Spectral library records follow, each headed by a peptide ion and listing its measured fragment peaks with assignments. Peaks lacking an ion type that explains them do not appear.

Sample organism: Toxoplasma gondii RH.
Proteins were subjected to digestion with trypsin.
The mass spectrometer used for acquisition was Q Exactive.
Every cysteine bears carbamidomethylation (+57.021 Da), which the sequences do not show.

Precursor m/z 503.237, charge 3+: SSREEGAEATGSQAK
101.071 : 14 = immonium Q
102.055 : 59 = immonium E
129.102 : 55 = y1-H2O
130.086 : 29 = y1-NH3
145.097 : 8 = internal AT-CO
147.113 : 34 = y1
155.082 : 16 = internal AT-H2O
173.092 : 20 = internal AT
201.087 : 15 = internal AE
218.150 : 26 = y2
296.160 : 7 = y6++
322.673 : 14 = y7-H2O++
350.158 : 8 = b7-H2O++
423.682 : 7 = b8++
433.239 : 20 = y4
490.262 : 77 = y5
497.235 : 24 = parent-H2O+++
589.257 : 9 = b5
591.309 : 54 = y6
644.331 : 16 = y7-H2O
646.277 : 32 = b6
662.343 : 35 = y7
689.318 : 23 = a7
717.315 : 100 = b7
773.378 : 8 = y8-H2O
774.365 : 7 = y8-NH3
791.381 : 8 = y8
818.360 : 8 = a8
846.357 : 55 = b8
917.392 : 21 = b9
Certainty: confident

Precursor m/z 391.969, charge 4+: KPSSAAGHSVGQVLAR
101.071 : 12 = immonium Q
110.072 : 13 = immonium H
112.087 : 3 = immonium R-NH3
129.066 : 4 = internal AG
157.097 : 1 = b3++
157.133 : 3 = internal LA-CO
158.092 : 10 = y1-NH3
159.113 : 64 = internal SV-CO
175.119 : 56 = y1
180.123 : 11 = y3++
185.092 : 2 = internal PS
185.128 : 4 = internal LA
186.088 : 3 = internal GQ
187.108 : 15 = internal SV
226.155 : 9 = b2
229.129 : 10 = y2-NH3
229.658 : 3 = y4++
246.156 : 80 = y2
282.119 : 2 = internal GHS
342.212 : 4 = y3-NH3
359.240 : 100 = y3
360.177 : 2 = b8-NH3++
368.690 : 15 = b8++
400.220 : 3 = b4
403.201 : 20 = b9-H2O++
412.206 : 27 = b9++
452.734 : 15 = b10-H2O++
458.308 : 26 = y4
461.740 : 15 = b10++
471.257 : 7 = b5
481.246 : 10 = b11-H2O++
490.252 : 37 = b11++
539.290 : 2 = y11-NH3++
545.278 : 8 = b12-H2O++
545.770 : 9 = b12-NH3++
554.280 : 49 = b12++
569.339 : 3 = y5-NH3
581.306 : 7 = b7-H2O
595.304 : 6 = b13-NH3++
599.316 : 4 = b7
603.817 : 5 = b13++
626.359 : 2 = y6-NH3
736.372 : 6 = b8
823.399 : 3 = b9
Certainty: confident

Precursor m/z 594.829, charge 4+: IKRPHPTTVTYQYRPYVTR
112.087 : 3 = immonium R-NH3
136.076 : 12 = immonium Y
171.113 : 12 = internal PT-CO
175.119 : 17 = y1
199.107 : 10 = internal PT
235.119 : 5 = internal PH
265.118 : 3 = internal TY
316.703 : 21 = b5++
365.230 : 9 = b6++
398.289 : 7 = b3
406.750 : 6 = b7-H2O++
415.753 : 12 = b7++
457.272 : 9 = b8-H2O++
466.277 : 5 = b8++
515.816 : 6 = b9++
557.332 : 5 = b10-H2O++
581.322 : 5 = b14+++
582.305 : 41 = y14+++
590.325 : 100 = parent-H2O++++
590.576 : 94 = parent-NH3++++
604.405 : 17 = a5
623.321 : 12 = y9++
632.398 : 89 = b5
635.350 : 10 = y5
673.845 : 40 = y10++
712.377 : 12 = y17+++
723.378 : 28 = y11++
755.073 : 20 = y18+++
773.903 : 95 = y12++
815.418 : 5 = y13-H2O++
824.426 : 62 = y13++
872.955 : 27 = y14++
Certainty: confident